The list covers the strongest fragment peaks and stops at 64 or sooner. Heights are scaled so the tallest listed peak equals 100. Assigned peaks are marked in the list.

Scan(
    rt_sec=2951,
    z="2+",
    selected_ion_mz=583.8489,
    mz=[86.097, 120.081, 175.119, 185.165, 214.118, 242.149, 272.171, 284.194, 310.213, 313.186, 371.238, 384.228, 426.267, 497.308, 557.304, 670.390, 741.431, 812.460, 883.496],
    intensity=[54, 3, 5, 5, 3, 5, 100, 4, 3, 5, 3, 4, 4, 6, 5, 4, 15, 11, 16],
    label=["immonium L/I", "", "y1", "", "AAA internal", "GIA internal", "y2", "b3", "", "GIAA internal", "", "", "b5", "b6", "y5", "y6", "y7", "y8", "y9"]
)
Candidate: LGIAAALLGDPR
Confidence in the match: 50%
Close rivals: LGLAAALLGDPR, 50%
Neutral mass: 1165.683 Da

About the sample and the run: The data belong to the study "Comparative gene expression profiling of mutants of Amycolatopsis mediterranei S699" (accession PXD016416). Organism(s): Amycolatopsis mediterranei S699. Conditions of this sample: material: cells. The digesting enzyme was trypsin. Tandem mass spectra were obtained on Q Exactive.